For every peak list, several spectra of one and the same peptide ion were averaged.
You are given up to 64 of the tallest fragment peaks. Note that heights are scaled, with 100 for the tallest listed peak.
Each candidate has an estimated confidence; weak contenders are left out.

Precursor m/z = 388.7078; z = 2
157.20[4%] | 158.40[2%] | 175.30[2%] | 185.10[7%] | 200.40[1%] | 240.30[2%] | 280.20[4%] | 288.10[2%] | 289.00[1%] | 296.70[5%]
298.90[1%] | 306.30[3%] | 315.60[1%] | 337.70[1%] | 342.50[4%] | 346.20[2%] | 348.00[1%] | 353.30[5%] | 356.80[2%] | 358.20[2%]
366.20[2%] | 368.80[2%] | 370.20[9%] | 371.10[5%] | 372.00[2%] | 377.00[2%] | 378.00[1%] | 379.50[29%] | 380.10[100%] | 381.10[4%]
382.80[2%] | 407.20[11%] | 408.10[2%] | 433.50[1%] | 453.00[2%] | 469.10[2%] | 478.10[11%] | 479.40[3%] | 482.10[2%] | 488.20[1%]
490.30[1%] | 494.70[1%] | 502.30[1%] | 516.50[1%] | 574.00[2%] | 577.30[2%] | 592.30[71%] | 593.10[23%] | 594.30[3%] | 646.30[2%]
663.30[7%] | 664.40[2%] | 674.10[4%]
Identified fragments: 185.10 is b2+ | 296.70 is y5++ | 306.30 is y2+ | 370.20 is b4+ | 380.10 is precursor-H2O++ | 407.20 is y3+ | 408.10 is y3+ M+1 | 478.10 is y4+ | 592.30 is y5+ | 646.30 is y6-NH3+ | 663.30 is y6+ | 664.40 is y6+ M+1
Ranking: {"LANATMR": "99%"}
Calculated monoisotopic mass: 775.4011 Da; Protein match: Probable D,D-dipeptide-binding periplasmic protein DdpA (ddpA, P76128); Taxon: Escherichia coli

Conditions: Sample: Escherichia coli. The technique used to fragment the peptides was CID. Fragments were measured at unit resolution, so match them within 0.5 m/z.